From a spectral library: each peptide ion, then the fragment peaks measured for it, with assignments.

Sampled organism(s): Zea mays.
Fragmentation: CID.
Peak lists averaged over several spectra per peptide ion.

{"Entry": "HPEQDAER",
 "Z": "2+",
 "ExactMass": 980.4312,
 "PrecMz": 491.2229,
 "data": [[235.114,64,"b2"],[346.146,49,"b3-H2O"],[375.194,68,"y3"],[422.686,164,"y7++"],[482.210,406,"parent-H2O++"],[589.226,40,"b5-H2O"],[600.260,23,"y5-H2O"],[607.235,53,"b5"],[618.272,199,"y5"],[660.258,26,"b6-H2O"],[729.303,44,"y6-H2O"],[747.315,360,"y6"],[779.320,19,"a7"],[789.308,44,"b7-H2O"],[807.321,30,"b7"],[808.304,23],[827.341,34,"y7-NH3"],[844.366,1000,"y7"]]}
Assignment confidence: 99%